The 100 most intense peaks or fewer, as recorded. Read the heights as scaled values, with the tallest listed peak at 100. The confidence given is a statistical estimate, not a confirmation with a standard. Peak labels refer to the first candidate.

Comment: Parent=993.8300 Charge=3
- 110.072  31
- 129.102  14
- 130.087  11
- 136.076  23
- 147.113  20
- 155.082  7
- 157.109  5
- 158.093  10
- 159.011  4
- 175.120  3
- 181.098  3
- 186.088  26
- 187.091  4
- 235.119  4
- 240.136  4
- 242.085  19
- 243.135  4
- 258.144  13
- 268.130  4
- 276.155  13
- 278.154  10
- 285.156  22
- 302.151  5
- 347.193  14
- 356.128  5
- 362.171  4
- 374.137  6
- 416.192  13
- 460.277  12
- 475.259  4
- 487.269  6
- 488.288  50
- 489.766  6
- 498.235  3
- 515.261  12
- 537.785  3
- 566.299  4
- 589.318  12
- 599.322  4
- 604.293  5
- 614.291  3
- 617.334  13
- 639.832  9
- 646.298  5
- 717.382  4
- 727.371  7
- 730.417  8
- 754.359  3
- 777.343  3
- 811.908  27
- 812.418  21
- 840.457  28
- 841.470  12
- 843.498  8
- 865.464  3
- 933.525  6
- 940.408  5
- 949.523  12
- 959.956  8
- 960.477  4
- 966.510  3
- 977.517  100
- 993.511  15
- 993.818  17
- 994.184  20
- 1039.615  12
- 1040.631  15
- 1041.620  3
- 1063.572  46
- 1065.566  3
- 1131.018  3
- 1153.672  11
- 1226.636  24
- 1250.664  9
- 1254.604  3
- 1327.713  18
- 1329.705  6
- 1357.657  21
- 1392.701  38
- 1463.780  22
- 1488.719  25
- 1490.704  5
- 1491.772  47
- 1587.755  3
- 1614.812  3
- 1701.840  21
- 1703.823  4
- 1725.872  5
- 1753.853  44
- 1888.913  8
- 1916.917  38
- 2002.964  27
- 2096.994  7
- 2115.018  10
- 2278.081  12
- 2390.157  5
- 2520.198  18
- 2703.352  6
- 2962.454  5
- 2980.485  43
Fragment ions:
y(1) +K 147.113
y(2) +E 276.155
y(3) +A 347.193
y(4) +L 460.277
y(5) +E 589.318
y(7) +YI 865.464
y(8) +T 966.510
y(9) +P 1063.572
y(10) +Y 1226.636
y(12) +MM 1488.719
y(17) 2002.964
b(5) 614.291
b(6) +L 727.371
b(7) +I 840.457
b(8) +H 977.517
b(9)^2 +P 537.785
b(10)^2 +G 566.299
b(11)^2 +F 639.832
b(12) +N 1392.701
b(13) +V 1491.772
b(14)^2 +M 811.908
b(15) +M 1753.853
b(16) +Y 1916.917
b(18) +PT 2115.018
b(19) +Y 2278.081
b(21) +IE 2520.198
y(1)-H2O 129.102
y(1)-NH3 130.087
y(2)-H2O 258.144
b(18)-H2O 2096.994
a(8) 949.523
a(13) 1463.780
a(16) 1888.913
int PG 155.082
int HP 235.119
int EL 243.135
int PGF 302.151
int YPT 362.171
int PGFN 416.192
int PTYI 475.259
int PGFNV 515.261
int PGFNVM 646.298
int PTYIEL 717.382
H immonium 110.072
Y immonium 136.076
First choice: RQAEELIHPGFNVMMYPTYIELAEK
Est. probability: 0.99
Mods: none
Formula: C135H207N33O39S2
Precursor mass error: +0.4 ppm
Bond coverage: 20 of 24
Protein's organism: Bacillus subtilis
Measured neutral mass: 2978.468 Da

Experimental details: The sample analysed here came from Bacillus subtilis subsp. subtilis str. 168. Sample details: strain: 168. The peptides result from digestion with trypsin. Instrument for these spectra: Q Exactive.